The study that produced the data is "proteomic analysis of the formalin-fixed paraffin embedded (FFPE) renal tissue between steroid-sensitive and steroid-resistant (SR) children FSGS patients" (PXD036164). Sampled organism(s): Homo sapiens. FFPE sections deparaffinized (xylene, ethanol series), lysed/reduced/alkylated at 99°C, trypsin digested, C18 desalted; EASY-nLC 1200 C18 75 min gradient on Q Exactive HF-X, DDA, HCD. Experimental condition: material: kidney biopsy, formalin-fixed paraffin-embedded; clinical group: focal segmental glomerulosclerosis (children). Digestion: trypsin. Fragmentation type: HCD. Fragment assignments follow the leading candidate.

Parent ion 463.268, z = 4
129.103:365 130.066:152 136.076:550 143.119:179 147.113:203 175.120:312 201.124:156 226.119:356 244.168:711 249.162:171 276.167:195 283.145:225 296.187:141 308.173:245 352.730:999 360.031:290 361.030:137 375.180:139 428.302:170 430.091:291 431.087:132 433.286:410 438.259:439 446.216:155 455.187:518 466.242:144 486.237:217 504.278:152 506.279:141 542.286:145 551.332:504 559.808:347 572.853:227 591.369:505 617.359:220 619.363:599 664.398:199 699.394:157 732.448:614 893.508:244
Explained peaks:
y1-H2O	129.103
imm. Y	136.076
y1	147.113
y2	244.168
a2	249.162
y5++	276.167
int. LGH	308.173
b3	433.286
int. YK(+28.03)W	506.279
y5	551.332
y10++	559.808
a4	591.369
b4	619.363
b5	732.448
Leading candidate: LYK(+28.03)WIPQNDLLGHPK (very weak, 35%)
Measured neutral mass: 1849.043 Da